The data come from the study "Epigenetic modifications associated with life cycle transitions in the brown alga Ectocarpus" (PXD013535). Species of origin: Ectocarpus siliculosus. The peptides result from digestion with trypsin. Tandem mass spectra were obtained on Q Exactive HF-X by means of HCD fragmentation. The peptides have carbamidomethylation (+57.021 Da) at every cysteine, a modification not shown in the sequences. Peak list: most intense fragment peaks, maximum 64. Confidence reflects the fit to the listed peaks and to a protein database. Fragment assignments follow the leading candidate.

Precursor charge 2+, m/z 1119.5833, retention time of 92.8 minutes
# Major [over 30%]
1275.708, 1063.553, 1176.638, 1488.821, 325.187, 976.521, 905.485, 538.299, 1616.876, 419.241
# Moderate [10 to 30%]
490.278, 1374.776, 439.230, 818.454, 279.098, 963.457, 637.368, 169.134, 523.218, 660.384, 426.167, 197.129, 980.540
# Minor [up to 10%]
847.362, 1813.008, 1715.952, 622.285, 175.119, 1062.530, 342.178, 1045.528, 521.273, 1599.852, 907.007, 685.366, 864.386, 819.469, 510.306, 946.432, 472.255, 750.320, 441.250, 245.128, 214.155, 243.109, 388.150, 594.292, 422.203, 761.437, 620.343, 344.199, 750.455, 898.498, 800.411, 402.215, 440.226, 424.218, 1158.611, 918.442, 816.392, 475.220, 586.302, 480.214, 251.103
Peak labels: y1 +R at 175.119, y3 +PF at 419.241, y4 +A at 490.278, y6 +GI at 660.384, y7 +T at 761.437, y8 +G at 818.454, y9 +S at 905.485, y10 +A at 976.521, y11 +S at 1063.553, y12 +L at 1176.638, y13 +V at 1275.708, y14 +V at 1374.776, y15 +N at 1488.821, y16 +Q at 1616.876, y17 +V at 1715.952, y18 +P at 1813.008, y18++ at 907.007, y19++ +F at 980.540, b2 +YD at 279.098, b3 +F at 426.167, b4 +P at 523.218, b5 +V at 622.285, b7 +QN at 864.386, b8 +V at 963.457, b9 +V at 1062.530, y3-NH3 at 402.215, y16-NH3 at 1599.852, y18-NH3++ at 898.498, b7-NH3 at 847.362, b8-NH3 at 946.432, a2 at 251.103, a5 at 594.292, int. PV-CO at 169.134, int. PV at 197.129, int. QN at 243.109, int. FP at 245.128, int. PVQ at 325.187, int. VQN at 342.178, int. FPV at 344.199, int. PVQN at 439.230, int. VQNV at 441.250, int. FPVQ at 472.255, int. PVQNV at 538.299, int. PVQNVV at 637.368
ID: YDFPVQNVVLSASGTGIAPFR
Confidence: very high
Next best: n/a
Mods: none; Molecular formula: C103H156N26O30; Calculated monoisotopic mass: 2237.1481 Da; Precursor error: +1.8 ppm; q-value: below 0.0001; Taxon: Ectocarpus siliculosus